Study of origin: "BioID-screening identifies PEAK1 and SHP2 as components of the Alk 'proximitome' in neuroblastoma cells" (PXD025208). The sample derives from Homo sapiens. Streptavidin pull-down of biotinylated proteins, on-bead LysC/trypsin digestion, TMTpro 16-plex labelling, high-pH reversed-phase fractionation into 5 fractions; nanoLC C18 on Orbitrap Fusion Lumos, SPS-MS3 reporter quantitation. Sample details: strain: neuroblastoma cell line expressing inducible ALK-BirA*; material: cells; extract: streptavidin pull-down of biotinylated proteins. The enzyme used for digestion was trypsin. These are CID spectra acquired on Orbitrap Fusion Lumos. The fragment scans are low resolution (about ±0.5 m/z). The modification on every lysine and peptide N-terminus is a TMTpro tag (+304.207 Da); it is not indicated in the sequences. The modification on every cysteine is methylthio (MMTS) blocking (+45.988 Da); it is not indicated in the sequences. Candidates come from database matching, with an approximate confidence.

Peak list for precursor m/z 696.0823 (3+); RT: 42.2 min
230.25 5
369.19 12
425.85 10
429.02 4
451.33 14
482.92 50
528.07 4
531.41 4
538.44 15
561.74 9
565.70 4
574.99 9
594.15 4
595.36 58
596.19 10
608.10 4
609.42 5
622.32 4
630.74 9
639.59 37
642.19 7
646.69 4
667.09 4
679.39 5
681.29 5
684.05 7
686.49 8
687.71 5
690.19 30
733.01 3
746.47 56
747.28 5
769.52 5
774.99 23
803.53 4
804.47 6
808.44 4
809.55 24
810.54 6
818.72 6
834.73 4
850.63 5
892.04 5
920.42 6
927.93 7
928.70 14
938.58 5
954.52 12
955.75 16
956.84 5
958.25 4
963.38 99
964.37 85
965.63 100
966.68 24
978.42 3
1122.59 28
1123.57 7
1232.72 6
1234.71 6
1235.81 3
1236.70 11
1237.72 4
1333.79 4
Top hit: KINPSEDVGSK
Conf.: confident
Close rivals: none
Modified residues: only the fixed ones
Formula: C73[13C]21H159N17[15N]6O28
Monoisotopic mass: 2085.2252 Da
Precursor error: -0.0 ppm
Bond coverage: 9 of 10
Species: Homo sapiens
Stretches of unproven order: D7-V8
Explained peaks: {"369.19": "b_1²⁺", "425.85": "b_2²⁺", "451.33": "y_1", "482.92": "b_3²⁺", "531.41": "b_4²⁺", "538.44": "y_2", "561.74": "y_8²⁺", "574.99": "b_5²⁺", "595.36": "y_3", "596.19": "y_3+i", "630.74": "b_6-H2O²⁺ or b_6-NH3²⁺", "639.59": "b_6²⁺", "690.19": "parent-H2O³⁺", "746.47": "b_8²⁺", "774.99": "b_9²⁺", "809.55": "y_5", "810.54": "y_5+i", "818.72": "b_10²⁺", "850.63": "b_2", "938.58": "y_6", "1122.59": "y_8", "1123.57": "y_8+i", "1236.70": "y_9", "1237.72": "y_9+i"}